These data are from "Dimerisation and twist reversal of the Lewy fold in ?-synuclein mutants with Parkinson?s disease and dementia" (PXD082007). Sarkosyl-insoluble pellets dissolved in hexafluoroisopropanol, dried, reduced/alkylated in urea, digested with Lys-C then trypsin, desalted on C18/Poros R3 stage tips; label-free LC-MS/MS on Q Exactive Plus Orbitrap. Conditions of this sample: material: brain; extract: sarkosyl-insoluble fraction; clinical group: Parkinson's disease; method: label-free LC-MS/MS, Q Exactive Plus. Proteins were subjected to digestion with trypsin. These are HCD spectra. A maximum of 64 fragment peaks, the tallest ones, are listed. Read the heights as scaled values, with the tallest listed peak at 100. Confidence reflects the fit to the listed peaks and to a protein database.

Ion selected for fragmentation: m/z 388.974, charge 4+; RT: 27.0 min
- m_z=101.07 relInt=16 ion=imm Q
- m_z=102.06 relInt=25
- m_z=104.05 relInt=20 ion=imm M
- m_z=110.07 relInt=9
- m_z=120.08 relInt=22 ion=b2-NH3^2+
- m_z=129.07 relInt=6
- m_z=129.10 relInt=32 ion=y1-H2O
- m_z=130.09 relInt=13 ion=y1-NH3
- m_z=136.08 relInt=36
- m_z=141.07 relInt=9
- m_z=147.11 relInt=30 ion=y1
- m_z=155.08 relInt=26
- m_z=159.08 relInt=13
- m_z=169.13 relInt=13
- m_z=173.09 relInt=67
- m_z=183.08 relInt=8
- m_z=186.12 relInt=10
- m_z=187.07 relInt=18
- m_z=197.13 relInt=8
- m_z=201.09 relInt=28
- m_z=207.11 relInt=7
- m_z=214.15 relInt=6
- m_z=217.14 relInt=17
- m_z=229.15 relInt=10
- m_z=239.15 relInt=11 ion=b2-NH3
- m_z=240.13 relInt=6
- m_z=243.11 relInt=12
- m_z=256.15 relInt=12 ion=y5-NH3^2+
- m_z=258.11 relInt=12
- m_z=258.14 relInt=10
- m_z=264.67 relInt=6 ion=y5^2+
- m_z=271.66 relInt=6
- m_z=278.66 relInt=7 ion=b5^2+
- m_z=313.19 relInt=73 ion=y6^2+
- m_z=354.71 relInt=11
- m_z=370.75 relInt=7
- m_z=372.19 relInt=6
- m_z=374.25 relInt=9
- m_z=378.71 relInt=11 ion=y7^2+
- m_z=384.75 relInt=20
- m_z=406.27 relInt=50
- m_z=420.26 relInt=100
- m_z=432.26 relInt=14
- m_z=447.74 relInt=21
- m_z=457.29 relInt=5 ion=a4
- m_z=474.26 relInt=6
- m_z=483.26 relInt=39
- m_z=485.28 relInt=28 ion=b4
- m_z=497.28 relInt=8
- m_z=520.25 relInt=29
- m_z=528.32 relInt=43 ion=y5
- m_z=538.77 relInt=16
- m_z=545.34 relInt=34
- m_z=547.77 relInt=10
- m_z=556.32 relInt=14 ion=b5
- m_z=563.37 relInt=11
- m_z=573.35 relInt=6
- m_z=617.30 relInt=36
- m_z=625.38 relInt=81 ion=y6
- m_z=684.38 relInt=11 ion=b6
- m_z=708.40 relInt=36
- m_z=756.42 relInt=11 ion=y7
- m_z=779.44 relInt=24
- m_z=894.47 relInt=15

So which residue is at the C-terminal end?
That is lysine (K).

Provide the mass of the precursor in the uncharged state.
1551.867 Da; that is (m/z − 1.00728) times 4.

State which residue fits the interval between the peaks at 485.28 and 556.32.
Between the peaks lies a gap of 71.04, matching alanine (A), for which the residue mass is 71.04.

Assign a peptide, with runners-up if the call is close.
1. VRTQAQIMPGARPK	98%
Probable co-eluting peptide: AEADAYIREK (3+, m/z 389.20): b2 201.09, y3 432.26, y4 545.34, y5 708.40, y6 779.44, y7 894.47